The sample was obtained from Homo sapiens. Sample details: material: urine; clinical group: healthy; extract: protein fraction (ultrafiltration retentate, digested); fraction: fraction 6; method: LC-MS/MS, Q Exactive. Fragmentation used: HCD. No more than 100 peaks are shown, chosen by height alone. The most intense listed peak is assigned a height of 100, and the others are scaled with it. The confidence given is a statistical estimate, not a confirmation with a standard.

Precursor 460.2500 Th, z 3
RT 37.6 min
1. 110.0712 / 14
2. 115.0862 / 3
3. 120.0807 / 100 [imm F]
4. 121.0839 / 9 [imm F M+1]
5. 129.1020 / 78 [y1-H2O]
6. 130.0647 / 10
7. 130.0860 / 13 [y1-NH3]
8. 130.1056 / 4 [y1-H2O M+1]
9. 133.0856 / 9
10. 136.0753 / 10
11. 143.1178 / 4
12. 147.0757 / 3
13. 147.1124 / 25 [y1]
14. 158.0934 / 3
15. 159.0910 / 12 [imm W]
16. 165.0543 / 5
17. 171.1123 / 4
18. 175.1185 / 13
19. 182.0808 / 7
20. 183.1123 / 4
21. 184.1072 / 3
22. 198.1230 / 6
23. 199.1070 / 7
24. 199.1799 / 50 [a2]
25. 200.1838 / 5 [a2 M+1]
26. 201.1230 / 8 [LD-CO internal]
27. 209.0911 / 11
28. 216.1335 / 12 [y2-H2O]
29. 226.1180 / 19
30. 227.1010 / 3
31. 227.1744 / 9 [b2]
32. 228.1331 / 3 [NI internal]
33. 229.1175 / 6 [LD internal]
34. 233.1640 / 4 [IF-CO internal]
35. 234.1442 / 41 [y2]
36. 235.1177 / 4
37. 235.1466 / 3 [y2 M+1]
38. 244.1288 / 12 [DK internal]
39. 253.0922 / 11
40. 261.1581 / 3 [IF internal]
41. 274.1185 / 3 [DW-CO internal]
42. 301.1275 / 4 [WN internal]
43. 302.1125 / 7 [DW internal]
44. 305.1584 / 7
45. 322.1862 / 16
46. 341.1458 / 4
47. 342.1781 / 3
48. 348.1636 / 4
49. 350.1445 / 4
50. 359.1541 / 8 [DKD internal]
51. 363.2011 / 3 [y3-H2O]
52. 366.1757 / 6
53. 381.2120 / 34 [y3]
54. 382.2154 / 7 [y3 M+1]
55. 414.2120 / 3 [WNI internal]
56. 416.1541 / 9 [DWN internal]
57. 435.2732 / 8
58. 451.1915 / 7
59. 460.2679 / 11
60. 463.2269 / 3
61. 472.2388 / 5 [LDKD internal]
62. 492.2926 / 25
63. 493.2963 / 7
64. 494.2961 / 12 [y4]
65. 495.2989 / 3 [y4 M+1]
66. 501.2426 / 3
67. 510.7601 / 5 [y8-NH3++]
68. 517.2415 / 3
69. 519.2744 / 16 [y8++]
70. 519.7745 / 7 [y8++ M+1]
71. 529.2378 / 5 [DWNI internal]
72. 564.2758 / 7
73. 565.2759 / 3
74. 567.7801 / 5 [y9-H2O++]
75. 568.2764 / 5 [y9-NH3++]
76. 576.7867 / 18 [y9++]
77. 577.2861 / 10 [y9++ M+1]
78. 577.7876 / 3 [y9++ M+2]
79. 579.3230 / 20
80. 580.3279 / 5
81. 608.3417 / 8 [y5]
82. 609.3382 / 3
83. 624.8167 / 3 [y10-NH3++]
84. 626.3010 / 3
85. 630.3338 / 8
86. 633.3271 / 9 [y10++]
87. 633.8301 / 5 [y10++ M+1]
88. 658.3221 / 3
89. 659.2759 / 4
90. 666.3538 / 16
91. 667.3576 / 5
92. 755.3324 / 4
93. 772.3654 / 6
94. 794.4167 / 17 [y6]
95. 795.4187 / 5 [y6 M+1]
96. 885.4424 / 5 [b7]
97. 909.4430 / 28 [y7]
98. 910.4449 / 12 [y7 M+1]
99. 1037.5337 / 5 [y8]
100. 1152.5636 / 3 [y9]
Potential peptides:
* LLDKDWNIFSK [99%]
Modified residues: none
Chemical formula: C65H99N15O18
Calculated monoisotopic mass: 1377.7293 Da
Explained intensity: 66%
Neutral mass: 1377.728 Da